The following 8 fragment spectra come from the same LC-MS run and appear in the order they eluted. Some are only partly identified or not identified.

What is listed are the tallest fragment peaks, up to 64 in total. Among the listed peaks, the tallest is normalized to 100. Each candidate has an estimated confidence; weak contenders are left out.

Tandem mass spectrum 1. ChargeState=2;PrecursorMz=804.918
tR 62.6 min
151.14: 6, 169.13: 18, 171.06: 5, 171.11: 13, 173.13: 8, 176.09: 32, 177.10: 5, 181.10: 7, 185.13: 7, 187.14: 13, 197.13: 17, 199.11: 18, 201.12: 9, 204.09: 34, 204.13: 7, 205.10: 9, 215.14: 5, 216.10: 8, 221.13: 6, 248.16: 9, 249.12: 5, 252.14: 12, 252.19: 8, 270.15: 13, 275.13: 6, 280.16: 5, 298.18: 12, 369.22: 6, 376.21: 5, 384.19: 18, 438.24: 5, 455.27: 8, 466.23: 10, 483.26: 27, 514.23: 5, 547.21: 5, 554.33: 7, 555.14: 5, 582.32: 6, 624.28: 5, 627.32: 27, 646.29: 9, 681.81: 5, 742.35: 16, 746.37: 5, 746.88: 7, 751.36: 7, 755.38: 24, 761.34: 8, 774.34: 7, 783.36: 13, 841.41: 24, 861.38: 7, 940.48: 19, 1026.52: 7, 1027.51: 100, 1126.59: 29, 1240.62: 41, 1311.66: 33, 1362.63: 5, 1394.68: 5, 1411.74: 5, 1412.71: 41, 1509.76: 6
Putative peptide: VPTANVSVVDLTC[+125.0477]R[+10.0083]
P(correct): 90%
Organism: Homo sapiens
Peak labels:
151.14: 6 n/a, 169.13: 18 a2, 171.06: 5 n/a, 171.11: 13 int. PT-CO, 173.13: 8 n/a, 176.09: 32 n/a, 177.10: 5 n/a, 181.10: 7 int. PT-H2O, 185.13: 7 y1, 187.14: 13 int. LT-CO, 197.13: 17 b2, 199.11: 18 int. PT, 201.12: 9 n/a, 204.09: 34 n/a, 204.13: 7 n/a, 205.10: 9 n/a, 215.14: 5 int. LT, 216.10: 8 n/a, 221.13: 6 n/a, 248.16: 9 n/a, 249.12: 5 n/a, 252.14: 12 int. PTA-H2O, 252.19: 8 n/a, 270.15: 13 int. PTA, 275.13: 6 n/a, 280.16: 5 b3-H2O, 298.18: 12 b3, 369.22: 6 b4, 376.21: 5 n/a, 384.19: 18 int. PTAN, 438.24: 5 n/a, 455.27: 8 a5, 466.23: 10 b5-NH3, 483.26: 27 b5, 514.23: 5 y3, 547.21: 5 n/a, 554.33: 7 a6, 555.14: 5 n/a, 582.32: 6 b6, 624.28: 5 n/a, 627.32: 27 y4, 646.29: 9 n/a, 681.81: 5 n/a, 742.35: 16 y5, 746.37: 5 n/a, 746.88: 7 y13-NH3(2+), 751.36: 7 n/a, 755.38: 24 y13(2+), 761.34: 8 n/a, 774.34: 7 n/a, 783.36: 13 n/a, 841.41: 24 y6, 861.38: 7 n/a, 940.48: 19 y7, 1026.52: 7 n/a, 1027.51: 100 y8, 1126.59: 29 y9, 1240.62: 41 y10, 1311.66: 33 y11, 1362.63: 5 n/a, 1394.68: 5 n/a, 1411.74: 5 n/a, 1412.71: 41 y12, 1509.76: 6 y13

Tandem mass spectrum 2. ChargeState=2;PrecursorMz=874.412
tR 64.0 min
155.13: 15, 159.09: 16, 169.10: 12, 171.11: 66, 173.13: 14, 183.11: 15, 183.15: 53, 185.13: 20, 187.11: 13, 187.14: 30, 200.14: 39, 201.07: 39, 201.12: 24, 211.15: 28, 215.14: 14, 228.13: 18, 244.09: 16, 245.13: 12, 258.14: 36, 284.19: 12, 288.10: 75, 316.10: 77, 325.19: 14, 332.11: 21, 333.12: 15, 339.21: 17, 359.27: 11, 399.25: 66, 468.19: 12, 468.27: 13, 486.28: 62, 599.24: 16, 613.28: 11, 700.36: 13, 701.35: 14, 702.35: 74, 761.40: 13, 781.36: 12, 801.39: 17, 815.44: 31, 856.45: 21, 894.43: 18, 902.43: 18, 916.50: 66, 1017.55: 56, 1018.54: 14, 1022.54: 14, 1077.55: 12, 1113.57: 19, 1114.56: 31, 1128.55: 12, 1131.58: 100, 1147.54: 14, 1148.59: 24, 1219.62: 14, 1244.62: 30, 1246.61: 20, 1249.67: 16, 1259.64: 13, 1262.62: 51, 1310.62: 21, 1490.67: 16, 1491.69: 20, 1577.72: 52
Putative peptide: GISC[+125.0477]MNTTLSESPFK[+8.0142]
P(correct): 90%
Organism: Homo sapiens
Peak labels:
155.13: 15 y1, 159.09: 16 n/a, 169.10: 12 n/a, 171.11: 66 b2, 173.13: 14 int. IS-CO, 183.11: 15 int. IS-H2O, 183.15: 53 n/a, 185.13: 20 n/a, 187.11: 13 n/a, 187.14: 30 int. TL-CO, 200.14: 39 n/a, 201.07: 39 n/a, 201.12: 24 int. IS, 211.15: 28 n/a, 215.14: 14 int. TL, 228.13: 18 n/a, 244.09: 16 n/a, 245.13: 12 int. PF, 258.14: 36 b3, 284.19: 12 n/a, 288.10: 75 int. SC[+125.0477]-CO, 316.10: 77 int. SC[+125.0477], 325.19: 14 n/a, 332.11: 21 n/a, 333.12: 15 n/a, 339.21: 17 n/a, 359.27: 11 n/a, 399.25: 66 y3, 468.19: 12 b4-H2O, 468.27: 13 y4-H2O, 486.28: 62 y4, 599.24: 16 b5-H2O, 613.28: 11 n/a, 700.36: 13 n/a, 701.35: 14 n/a, 702.35: 74 y6, 761.40: 13 n/a, 781.36: 12 n/a, 801.39: 17 n/a, 815.44: 31 y7, 856.45: 21 n/a, 894.43: 18 n/a, 902.43: 18 n/a, 916.50: 66 y8, 1017.55: 56 y9, 1018.54: 14 n/a, 1022.54: 14 n/a, 1077.55: 12 n/a, 1113.57: 19 y10-H2O, 1114.56: 31 y10-NH3, 1128.55: 12 n/a, 1131.58: 100 y10, 1147.54: 14 n/a, 1148.59: 24 n/a, 1219.62: 14 n/a, 1244.62: 30 y11-H2O, 1246.61: 20 n/a, 1249.67: 16 n/a, 1259.64: 13 n/a, 1262.62: 51 y11, 1310.62: 21 n/a, 1490.67: 16 y12, 1491.69: 20 n/a, 1577.72: 52 y13

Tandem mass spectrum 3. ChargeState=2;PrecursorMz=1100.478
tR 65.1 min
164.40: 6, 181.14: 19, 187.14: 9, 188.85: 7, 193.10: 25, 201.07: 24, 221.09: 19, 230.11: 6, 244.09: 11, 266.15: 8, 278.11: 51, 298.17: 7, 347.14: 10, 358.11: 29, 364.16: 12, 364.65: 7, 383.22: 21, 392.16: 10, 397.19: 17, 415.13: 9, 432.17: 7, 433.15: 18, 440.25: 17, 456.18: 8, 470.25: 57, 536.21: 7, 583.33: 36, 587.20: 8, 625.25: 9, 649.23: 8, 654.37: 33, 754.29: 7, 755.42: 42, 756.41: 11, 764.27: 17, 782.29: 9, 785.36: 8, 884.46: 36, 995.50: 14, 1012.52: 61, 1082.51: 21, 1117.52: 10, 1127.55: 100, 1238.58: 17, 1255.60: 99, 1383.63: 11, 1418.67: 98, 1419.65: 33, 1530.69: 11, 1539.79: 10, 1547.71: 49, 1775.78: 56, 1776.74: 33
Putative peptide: GYGFC[+125.0477]EYQDQETALSAMR[+6.0201]
P(correct): 90%
Peak labels:
164.40: 6 n/a, 181.14: 19 y1, 187.14: 9 n/a, 188.85: 7 n/a, 193.10: 25 a2, 201.07: 24 n/a, 221.09: 19 b2, 230.11: 6 n/a, 244.09: 11 int. QD, 266.15: 8 n/a, 278.11: 51 b3, 298.17: 7 n/a, 347.14: 10 n/a, 358.11: 29 int. C[+125.0477]E, 364.16: 12 n/a, 364.65: 7 n/a, 383.22: 21 y3, 392.16: 10 n/a, 397.19: 17 n/a, 415.13: 9 n/a, 432.17: 7 n/a, 433.15: 18 int. GFC[+125.0477], 440.25: 17 n/a, 456.18: 8 n/a, 470.25: 57 y4, 536.21: 7 n/a, 583.33: 36 y5, 587.20: 8 n/a, 625.25: 9 n/a, 649.23: 8 int. C[+125.0477]EYQ, 654.37: 33 y6, 754.29: 7 a6, 755.42: 42 y7, 756.41: 11 n/a, 764.27: 17 b6-H2O, 782.29: 9 b6, 785.36: 8 n/a, 884.46: 36 y8, 995.50: 14 y9-NH3, 1012.52: 61 y9, 1082.51: 21 n/a, 1117.52: 10 n/a, 1127.55: 100 y10, 1238.58: 17 y11-NH3, 1255.60: 99 y11, 1383.63: 11 n/a, 1418.67: 98 y12, 1419.65: 33 n/a, 1530.69: 11 y13-NH3, 1539.79: 10 n/a, 1547.71: 49 y13, 1775.78: 56 y14, 1776.74: 33 n/a

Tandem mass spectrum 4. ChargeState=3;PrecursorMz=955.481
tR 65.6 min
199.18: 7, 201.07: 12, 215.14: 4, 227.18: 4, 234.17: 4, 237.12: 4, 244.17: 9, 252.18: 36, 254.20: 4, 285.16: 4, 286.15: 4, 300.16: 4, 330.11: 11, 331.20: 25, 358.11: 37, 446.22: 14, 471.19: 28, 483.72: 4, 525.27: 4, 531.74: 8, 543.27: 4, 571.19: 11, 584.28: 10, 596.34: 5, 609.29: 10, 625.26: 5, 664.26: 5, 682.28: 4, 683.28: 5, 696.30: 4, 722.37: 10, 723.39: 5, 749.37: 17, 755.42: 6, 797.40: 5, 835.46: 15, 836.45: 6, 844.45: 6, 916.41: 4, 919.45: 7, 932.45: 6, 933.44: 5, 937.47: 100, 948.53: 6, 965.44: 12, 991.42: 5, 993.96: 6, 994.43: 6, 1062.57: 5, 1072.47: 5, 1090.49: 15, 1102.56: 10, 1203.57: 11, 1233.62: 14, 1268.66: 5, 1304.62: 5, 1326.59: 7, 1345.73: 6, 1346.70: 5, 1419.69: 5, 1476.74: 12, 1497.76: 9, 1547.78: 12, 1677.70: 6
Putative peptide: MDSK(gg)GDVSGVLIAGGENGNIILYDPSK selected as M+1
P(correct): 98%
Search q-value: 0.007; Organism: Homo sapiens
Peak labels:
199.18: 7 n/a, 201.07: 12 n/a, 215.14: 4 n/a, 227.18: 4 n/a, 234.17: 4 n/a, 237.12: 4 n/a, 244.17: 9 n/a, 252.18: 36 n/a, 254.20: 4 n/a, 285.16: 4 int. GNI, 286.15: 4 n/a, 300.16: 4 n/a, 330.11: 11 n/a, 331.20: 25 y3, 358.11: 37 n/a, 446.22: 14 y4, 471.19: 28 n/a, 483.72: 4 n/a, 525.27: 4 n/a, 531.74: 8 n/a, 543.27: 4 n/a, 571.19: 11 n/a, 584.28: 10 n/a, 596.34: 5 n/a, 609.29: 10 y5, 625.26: 5 n/a, 664.26: 5 n/a, 682.28: 4 n/a, 683.28: 5 n/a, 696.30: 4 n/a, 722.37: 10 y6, 723.39: 5 n/a, 749.37: 17 n/a, 755.42: 6 n/a, 797.40: 5 n/a, 835.46: 15 y7, 836.45: 6 n/a, 844.45: 6 n/a, 916.41: 4 n/a, 919.45: 7 n/a, 932.45: 6 n/a, 933.44: 5 n/a, 937.47: 100 n/a, 948.53: 6 y8, 965.44: 12 n/a, 991.42: 5 b9, 993.96: 6 n/a, 994.43: 6 n/a, 1062.57: 5 y9, 1072.47: 5 b10-H2O, 1090.49: 15 b10, 1102.56: 10 n/a, 1203.57: 11 b11, 1233.62: 14 n/a, 1268.66: 5 n/a, 1304.62: 5 n/a, 1326.59: 7 n/a, 1345.73: 6 n/a, 1346.70: 5 n/a, 1419.69: 5 n/a, 1476.74: 12 y14, 1497.76: 9 n/a, 1547.78: 12 y15, 1677.70: 6 n/a

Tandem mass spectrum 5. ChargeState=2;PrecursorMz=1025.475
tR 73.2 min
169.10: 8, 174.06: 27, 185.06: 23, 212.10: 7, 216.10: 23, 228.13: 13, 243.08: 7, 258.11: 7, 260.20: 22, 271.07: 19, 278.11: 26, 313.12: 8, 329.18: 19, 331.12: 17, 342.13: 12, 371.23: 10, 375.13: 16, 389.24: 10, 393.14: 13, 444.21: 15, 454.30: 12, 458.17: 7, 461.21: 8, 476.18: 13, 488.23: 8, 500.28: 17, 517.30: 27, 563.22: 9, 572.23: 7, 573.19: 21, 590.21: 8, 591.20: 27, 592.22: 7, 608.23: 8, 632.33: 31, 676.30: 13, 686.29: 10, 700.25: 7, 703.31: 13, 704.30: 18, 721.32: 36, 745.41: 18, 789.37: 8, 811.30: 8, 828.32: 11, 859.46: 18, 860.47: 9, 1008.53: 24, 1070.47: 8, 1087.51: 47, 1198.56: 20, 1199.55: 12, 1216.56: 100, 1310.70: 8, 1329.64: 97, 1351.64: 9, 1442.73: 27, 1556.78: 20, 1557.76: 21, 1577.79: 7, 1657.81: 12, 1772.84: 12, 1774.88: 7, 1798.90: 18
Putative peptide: SW[+3.9949]DTNLIEC[+125.0477]NLDQELK
P(correct): 40%
Peak labels:
169.10: 8 n/a, 174.06: 27 n/a, 185.06: 23 n/a, 212.10: 7 n/a, 216.10: 23 int. TN, 228.13: 13 int. NL, 243.08: 7 n/a, 258.11: 7 int. QE, 260.20: 22 y2, 271.07: 19 n/a, 278.11: 26 b2, 313.12: 8 int. DTN-H2O, 329.18: 19 int. TNL, 331.12: 17 int. DTN, 342.13: 12 n/a, 371.23: 10 y3-H2O, 375.13: 16 b3-H2O, 389.24: 10 y3, 393.14: 13 b3, 444.21: 15 int. DTNL, 454.30: 12 n/a, 458.17: 7 n/a, 461.21: 8 n/a, 476.18: 13 b4-H2O, 488.23: 8 n/a, 500.28: 17 y4-NH3, 517.30: 27 y4, 563.22: 9 n/a, 572.23: 7 n/a, 573.19: 21 n/a, 590.21: 8 n/a, 591.20: 27 b5-NH3, 592.22: 7 n/a, 608.23: 8 b5, 632.33: 31 y5, 676.30: 13 n/a, 686.29: 10 n/a, 700.25: 7 n/a, 703.31: 13 b6-H2O, 704.30: 18 b6-NH3, 721.32: 36 b6, 745.41: 18 y6, 789.37: 8 n/a, 811.30: 8 n/a, 828.32: 11 n/a, 859.46: 18 y7, 860.47: 9 n/a, 1008.53: 24 n/a, 1070.47: 8 n/a, 1087.51: 47 y8, 1198.56: 20 n/a, 1199.55: 12 n/a, 1216.56: 100 y9, 1310.70: 8 n/a, 1329.64: 97 y10, 1351.64: 9 n/a, 1442.73: 27 y11, 1556.78: 20 y12, 1557.76: 21 n/a, 1577.79: 7 n/a, 1657.81: 12 y13, 1772.84: 12 y14, 1774.88: 7 n/a, 1798.90: 18 n/a

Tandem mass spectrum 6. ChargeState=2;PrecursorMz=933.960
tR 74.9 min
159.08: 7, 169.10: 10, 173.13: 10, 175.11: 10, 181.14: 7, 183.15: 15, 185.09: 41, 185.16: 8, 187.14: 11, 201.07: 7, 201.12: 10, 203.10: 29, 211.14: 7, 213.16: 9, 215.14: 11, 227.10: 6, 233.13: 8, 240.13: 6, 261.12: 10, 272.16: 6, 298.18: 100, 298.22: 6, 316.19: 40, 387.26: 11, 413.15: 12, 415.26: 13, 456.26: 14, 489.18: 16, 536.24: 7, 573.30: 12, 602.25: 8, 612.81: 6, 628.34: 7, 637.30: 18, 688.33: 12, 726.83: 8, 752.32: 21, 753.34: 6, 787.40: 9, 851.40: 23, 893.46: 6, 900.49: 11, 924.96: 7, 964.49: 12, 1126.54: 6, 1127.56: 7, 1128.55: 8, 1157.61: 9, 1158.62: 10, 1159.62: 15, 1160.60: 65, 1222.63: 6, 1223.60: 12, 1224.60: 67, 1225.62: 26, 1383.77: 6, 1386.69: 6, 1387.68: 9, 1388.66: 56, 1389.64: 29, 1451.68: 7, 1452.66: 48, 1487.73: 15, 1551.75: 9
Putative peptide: TTLVC[+125.0477]PYLVDTGM[+15.9949]FR[+10.0083]
P(correct): 90%
Organism: Homo sapiens
Peak labels:
159.08: 7 int. TG, 169.10: 10 n/a, 173.13: 10 n/a, 175.11: 10 a2, 181.14: 7 n/a, 183.15: 15 n/a, 185.09: 41 b2-H2O, 185.16: 8 int. LV-CO, 187.14: 11 int. TL-CO, 201.07: 7 n/a, 201.12: 10 n/a, 203.10: 29 b2, 211.14: 7 n/a, 213.16: 9 int. LV, 215.14: 11 int. TL, 227.10: 6 n/a, 233.13: 8 int. PY-CO, 240.13: 6 n/a, 261.12: 10 int. PY, 272.16: 6 n/a, 298.18: 100 b3-H2O, 298.22: 6 n/a, 316.19: 40 b3, 387.26: 11 a4, 413.15: 12 n/a, 415.26: 13 b4, 456.26: 14 n/a, 489.18: 16 int. C[+125.0477]PY, 536.24: 7 y4, 573.30: 12 y5-CH4SO, 602.25: 8 n/a, 612.81: 6 y10(2+), 628.34: 7 n/a, 637.30: 18 y5, 688.33: 12 y6-CH4SO, 726.83: 8 y11(2+), 752.32: 21 y6, 753.34: 6 n/a, 787.40: 9 y7-CH4SO, 851.40: 23 y7, 893.46: 6 n/a, 900.49: 11 y8-CH4SO, 924.96: 7 parent-H2O(2+), 964.49: 12 y8, 1126.54: 6 n/a, 1127.56: 7 y9, 1128.55: 8 n/a, 1157.61: 9 n/a, 1158.62: 10 n/a, 1159.62: 15 n/a, 1160.60: 65 y10-CH4SO, 1222.63: 6 n/a, 1223.60: 12 n/a, 1224.60: 67 y10, 1225.62: 26 n/a, 1383.77: 6 n/a, 1386.69: 6 n/a, 1387.68: 9 n/a, 1388.66: 56 b12, 1389.64: 29 n/a, 1451.68: 7 n/a, 1452.66: 48 y11, 1487.73: 15 y12-CH4SO, 1551.75: 9 y12

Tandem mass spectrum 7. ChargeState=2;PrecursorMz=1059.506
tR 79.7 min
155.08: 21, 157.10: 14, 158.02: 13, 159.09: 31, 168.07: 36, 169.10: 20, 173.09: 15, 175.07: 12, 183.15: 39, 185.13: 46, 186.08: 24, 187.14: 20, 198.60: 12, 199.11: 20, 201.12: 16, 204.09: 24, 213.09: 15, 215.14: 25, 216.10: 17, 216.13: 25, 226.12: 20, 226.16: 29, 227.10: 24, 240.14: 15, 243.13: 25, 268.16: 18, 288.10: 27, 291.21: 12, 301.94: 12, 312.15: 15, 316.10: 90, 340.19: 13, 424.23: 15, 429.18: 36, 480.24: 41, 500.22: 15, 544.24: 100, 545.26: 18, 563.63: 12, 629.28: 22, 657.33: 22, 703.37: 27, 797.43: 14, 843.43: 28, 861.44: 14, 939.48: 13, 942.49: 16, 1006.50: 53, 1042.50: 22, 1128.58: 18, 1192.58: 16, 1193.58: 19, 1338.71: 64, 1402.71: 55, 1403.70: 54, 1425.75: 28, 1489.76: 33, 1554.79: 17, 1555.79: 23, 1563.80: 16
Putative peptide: SC[+125.0477]IAESPLWYSVIPM[+15.9949]DR[+10.0083]
P(correct): 90%
Organism: Homo sapiens
Peak labels:
155.08: 21 n/a, 157.10: 14 n/a, 158.02: 13 n/a, 159.09: 31 immonium W, 168.07: 36 n/a, 169.10: 20 n/a, 173.09: 15 n/a, 175.07: 12 n/a, 183.15: 39 n/a, 185.13: 46 y1, 186.08: 24 n/a, 187.14: 20 n/a, 198.60: 12 n/a, 199.11: 20 n/a, 201.12: 16 n/a, 204.09: 24 n/a, 213.09: 15 n/a, 215.14: 25 n/a, 216.10: 17 n/a, 216.13: 25 n/a, 226.12: 20 n/a, 226.16: 29 n/a, 227.10: 24 n/a, 240.14: 15 n/a, 243.13: 25 n/a, 268.16: 18 n/a, 288.10: 27 a2, 291.21: 12 n/a, 301.94: 12 n/a, 312.15: 15 n/a, 316.10: 90 b2, 340.19: 13 n/a, 424.23: 15 n/a, 429.18: 36 b3, 480.24: 41 y4-CH4SO, 500.22: 15 b4, 544.24: 100 y4, 545.26: 18 n/a, 563.63: 12 n/a, 629.28: 22 n/a, 657.33: 22 y5, 703.37: 27 n/a, 797.43: 14 n/a, 843.43: 28 y7, 861.44: 14 n/a, 939.48: 13 n/a, 942.49: 16 y8-CH4SO, 1006.50: 53 y8, 1042.50: 22 n/a, 1128.58: 18 y9-CH4SO, 1192.58: 16 y9, 1193.58: 19 y9 M+1, 1338.71: 64 y11-CH4SO, 1402.71: 55 y11, 1403.70: 54 n/a, 1425.75: 28 y12-CH4SO, 1489.76: 33 y12, 1554.79: 17 y13-CH4SO, 1555.79: 23 y13-CH4SO M+1, 1563.80: 16 n/a

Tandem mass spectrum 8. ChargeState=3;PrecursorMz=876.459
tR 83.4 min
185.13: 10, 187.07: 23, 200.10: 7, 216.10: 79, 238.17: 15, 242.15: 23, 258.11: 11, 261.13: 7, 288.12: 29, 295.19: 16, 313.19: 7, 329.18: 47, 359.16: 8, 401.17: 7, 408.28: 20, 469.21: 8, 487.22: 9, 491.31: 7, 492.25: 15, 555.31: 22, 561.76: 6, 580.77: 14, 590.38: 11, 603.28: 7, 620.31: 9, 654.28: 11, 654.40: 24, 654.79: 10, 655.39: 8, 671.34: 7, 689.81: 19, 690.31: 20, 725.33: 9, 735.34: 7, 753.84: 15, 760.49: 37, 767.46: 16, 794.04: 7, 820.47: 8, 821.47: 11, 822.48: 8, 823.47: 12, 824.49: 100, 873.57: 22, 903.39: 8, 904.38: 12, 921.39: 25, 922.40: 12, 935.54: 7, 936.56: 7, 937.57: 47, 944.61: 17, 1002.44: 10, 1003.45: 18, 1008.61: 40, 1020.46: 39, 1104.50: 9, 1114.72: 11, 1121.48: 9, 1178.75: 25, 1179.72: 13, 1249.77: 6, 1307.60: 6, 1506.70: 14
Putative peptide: TNLYQDDAVTGEAAGLALGLVM(ox)LGSK(+4)
P(correct): 99%
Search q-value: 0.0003; Organism: Homo sapiens
Peak labels:
185.13: 10 int. LA, 187.07: 23 int. DA, 200.10: 7 int. AAG, 216.10: 79 b2, 238.17: 15 y2, 242.15: 23 int. AGL, 258.11: 11 int. GEA, 261.13: 7 int. M(ox)L, 288.12: 29 int. TGE, 295.19: 16 y3, 313.19: 7 int. AAGL, 329.18: 47 b3, 359.16: 8 int. TGEA, 401.17: 7 int. DDAV, 408.28: 20 y4, 469.21: 8 n/a, 487.22: 9 n/a, 491.31: 7 y5-CH4SO, 492.25: 15 b4, 555.31: 22 y5, 561.76: 6 n/a, 580.77: 14 n/a, 590.38: 11 y6-CH4SO, 603.28: 7 b5-NH3, 620.31: 9 b5, 654.28: 11 n/a, 654.40: 24 n/a, 654.79: 10 n/a, 655.39: 8 n/a, 671.34: 7 n/a, 689.81: 19 n/a, 690.31: 20 n/a, 725.33: 9 n/a, 735.34: 7 b6, 753.84: 15 n/a, 760.49: 37 y8-CH4SO, 767.46: 16 y7, 794.04: 7 n/a, 820.47: 8 n/a, 821.47: 11 n/a, 822.48: 8 n/a, 823.47: 12 n/a, 824.49: 100 y8, 873.57: 22 n/a, 903.39: 8 b8-H2O, 904.38: 12 n/a, 921.39: 25 b8, 922.40: 12 n/a, 935.54: 7 n/a, 936.56: 7 n/a, 937.57: 47 y9, 944.61: 17 y10-CH4SO, 1002.44: 10 b9-H2O, 1003.45: 18 n/a, 1008.61: 40 y10, 1020.46: 39 b9, 1104.50: 9 b10-NH3, 1114.72: 11 y12-CH4SO, 1121.48: 9 n/a, 1178.75: 25 n/a, 1179.72: 13 n/a, 1249.77: 6 n/a, 1307.60: 6 n/a, 1506.70: 14 n/a

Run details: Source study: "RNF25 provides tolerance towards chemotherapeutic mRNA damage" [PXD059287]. Source species: Homo sapiens. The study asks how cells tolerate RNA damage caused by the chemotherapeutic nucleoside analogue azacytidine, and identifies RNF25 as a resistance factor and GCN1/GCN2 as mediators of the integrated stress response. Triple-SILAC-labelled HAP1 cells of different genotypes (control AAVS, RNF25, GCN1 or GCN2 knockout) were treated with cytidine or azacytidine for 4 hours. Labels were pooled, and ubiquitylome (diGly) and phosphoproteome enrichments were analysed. Sample details: strain: HAP1; material: cells; dose: 5 µM; time: 4 hours; extract: diGly (ubiquitin remnant) peptide enrichment. The protease used was trypsin. Instrument = Q Exactive Plus; fragmentation = HCD.